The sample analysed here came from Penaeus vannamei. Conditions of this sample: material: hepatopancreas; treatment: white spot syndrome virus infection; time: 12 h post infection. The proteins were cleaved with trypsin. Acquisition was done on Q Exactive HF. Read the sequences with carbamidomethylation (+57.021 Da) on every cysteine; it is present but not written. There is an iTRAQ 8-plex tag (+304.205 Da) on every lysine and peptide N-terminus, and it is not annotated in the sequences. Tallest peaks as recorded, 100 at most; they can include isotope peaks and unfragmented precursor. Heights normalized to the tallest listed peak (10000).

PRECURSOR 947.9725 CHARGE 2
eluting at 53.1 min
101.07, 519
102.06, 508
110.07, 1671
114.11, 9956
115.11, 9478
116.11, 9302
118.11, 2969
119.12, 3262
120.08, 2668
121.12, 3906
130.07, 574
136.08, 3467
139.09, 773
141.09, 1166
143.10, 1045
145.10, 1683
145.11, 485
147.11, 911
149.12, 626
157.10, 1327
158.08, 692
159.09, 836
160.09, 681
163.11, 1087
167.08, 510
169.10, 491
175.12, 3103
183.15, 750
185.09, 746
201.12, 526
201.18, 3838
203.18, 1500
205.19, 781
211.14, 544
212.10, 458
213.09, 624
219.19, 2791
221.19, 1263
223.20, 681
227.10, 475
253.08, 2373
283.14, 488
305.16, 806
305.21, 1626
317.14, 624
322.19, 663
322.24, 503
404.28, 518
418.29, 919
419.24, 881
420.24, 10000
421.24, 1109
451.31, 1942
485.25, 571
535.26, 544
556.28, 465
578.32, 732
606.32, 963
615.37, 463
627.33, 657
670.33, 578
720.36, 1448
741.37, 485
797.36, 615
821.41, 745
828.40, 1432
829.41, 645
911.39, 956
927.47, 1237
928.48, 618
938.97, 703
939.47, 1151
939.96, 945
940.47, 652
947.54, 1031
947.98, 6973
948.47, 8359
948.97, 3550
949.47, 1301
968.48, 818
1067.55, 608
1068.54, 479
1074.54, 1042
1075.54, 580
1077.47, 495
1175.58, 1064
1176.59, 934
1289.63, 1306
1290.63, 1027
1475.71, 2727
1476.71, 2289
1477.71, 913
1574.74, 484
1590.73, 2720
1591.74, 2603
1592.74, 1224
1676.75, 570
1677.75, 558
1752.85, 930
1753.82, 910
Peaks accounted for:
- y1 +R, 175.12
- y2 +F, 322.19
- y3 +Y, 485.25
- y4 +A, 556.28
- y5 +A, 627.33
- y6 +N, 741.37
- y7 +S, 828.40
- y8 +V, 927.47
- y9 +F, 1074.54
- y10 +T, 1175.58
- y11 +N, 1289.63
- y12 +W, 1475.71
- b1 +D, 420.24
- b2 +W, 606.32
- b3 +N, 720.36
- b4 +T, 821.41
- b5 +F, 968.48
- b6 +V, 1067.55
- y2-NH3, 305.16
- a2, 578.32
- precursor-H2O++, 938.97
- precursor-NH3++, 939.47
- precursor++, 947.98
- Y immonium, 136.08
- W immonium, 159.09
- tag reporter, 114.11
- tag reporter, 115.11
- tag reporter, 116.11
- tag reporter, 118.11
- tag reporter, 119.12
- tag reporter, 121.12
- b1 M+1, 421.24
- y7 M+1, 829.41
- precursor-NH3++ M+1, 939.96
- precursor-NH3++ M+2, 940.47
- precursor++ M+1, 948.47
- precursor++ M+2, 948.97
- precursor++ M+3, 949.47
- y9 M+1, 1075.54
- y10 M+1, 1176.59
- y11 M+1, 1290.63
- y12 M+1, 1476.71
- y12 M+2, 1477.71
Best match: DWNTFVSNAAYFR [almost certain]
Molecular formula: C81[13C]7H123N22[15N]O24
Error: -0.6 ppm
Explained intensity: 64%
Bonds covered: 12 of 12
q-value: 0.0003
Measured neutral mass: 1893.930 Da
Order not shown by the fragments: none